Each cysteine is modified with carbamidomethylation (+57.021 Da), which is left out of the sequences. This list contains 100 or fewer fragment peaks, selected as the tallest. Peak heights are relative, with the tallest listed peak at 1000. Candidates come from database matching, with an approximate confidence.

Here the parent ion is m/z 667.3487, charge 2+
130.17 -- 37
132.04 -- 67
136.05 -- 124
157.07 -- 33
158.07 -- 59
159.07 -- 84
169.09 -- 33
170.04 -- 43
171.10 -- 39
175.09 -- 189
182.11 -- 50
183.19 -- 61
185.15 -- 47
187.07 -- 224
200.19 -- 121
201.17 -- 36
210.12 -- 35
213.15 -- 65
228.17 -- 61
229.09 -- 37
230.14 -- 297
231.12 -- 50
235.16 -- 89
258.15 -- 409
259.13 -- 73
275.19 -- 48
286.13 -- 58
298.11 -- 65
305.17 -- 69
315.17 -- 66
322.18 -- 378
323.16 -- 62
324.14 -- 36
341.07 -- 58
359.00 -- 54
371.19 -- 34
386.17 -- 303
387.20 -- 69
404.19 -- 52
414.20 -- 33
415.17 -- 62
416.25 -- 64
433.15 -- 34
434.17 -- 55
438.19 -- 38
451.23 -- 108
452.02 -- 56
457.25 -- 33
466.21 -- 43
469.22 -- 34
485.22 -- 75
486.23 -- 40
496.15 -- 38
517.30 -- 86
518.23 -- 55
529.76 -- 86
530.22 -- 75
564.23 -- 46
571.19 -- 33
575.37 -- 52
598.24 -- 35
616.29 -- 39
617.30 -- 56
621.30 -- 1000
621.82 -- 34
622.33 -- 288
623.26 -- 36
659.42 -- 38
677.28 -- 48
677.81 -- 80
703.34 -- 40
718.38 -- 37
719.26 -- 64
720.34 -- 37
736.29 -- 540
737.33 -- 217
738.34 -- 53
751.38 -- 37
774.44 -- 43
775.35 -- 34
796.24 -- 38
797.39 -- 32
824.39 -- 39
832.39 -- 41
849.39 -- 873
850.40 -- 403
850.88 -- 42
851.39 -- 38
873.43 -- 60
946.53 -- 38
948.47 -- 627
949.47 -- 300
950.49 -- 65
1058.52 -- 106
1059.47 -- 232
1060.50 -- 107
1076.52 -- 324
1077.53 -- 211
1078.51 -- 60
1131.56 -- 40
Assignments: 175.09 -> y1 +R; 322.18 -> y2 +F; 451.23 -> y3 +E; 564.23 -> y4 +I; 621.30 -> y5 +G; 736.29 -> y6 +D; 849.39 -> y7 +I; 948.47 -> y8 +V; 1076.52 -> y9 +Q; 258.15 -> b2 +AW; 386.17 -> b3 +Q; 485.22 -> b4 +V; 598.24 -> b5 +I; 157.07 -> y1-H2O; 158.07 -> y1-NH3; 305.17 -> y2-NH3; 433.15 -> y3-H2O; 434.17 -> y3-NH3; 718.38 -> y6-H2O; 719.26 -> y6-NH3; 832.39 -> y7-NH3; 1058.52 -> y9-H2O; 1059.47 -> y9-NH3; 529.76 -> y9-H2O^2; 230.14 -> a2; 457.25 -> a4; 1131.56 -> a10; 159.07 -> W immonium; 387.20 -> b3 M+1; 720.34 -> y6-NH3 M+1; 737.33 -> y6 M+1; 850.40 -> y7 M+1; 949.47 -> y8 M+1; 1060.50 -> y9-NH3 M+1; 1077.53 -> y9 M+1
Hits:
1) AWQVIDGIEFR (confidence 0.99)
Precursor error: +0.2 ppm | Matched intensity: 67% | Bonds covered: 9 of 10 | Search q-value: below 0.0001 | Protein match: Arsenite methyltransferase (Tery_1991, Q113T2) | Taxon: Trichodesmium erythraeum | Neutral mass: 1332.683 Da

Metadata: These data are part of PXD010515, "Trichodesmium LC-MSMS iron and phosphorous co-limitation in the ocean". The biological source of the sample is Trichodesmium erythraeum IMS101. The sample: strain: IMS101. Digestion enzyme: trypsin. The data come from Orbitrap Fusion. Low-resolution MS/MS; allow 0.5 m/z on fragment masses.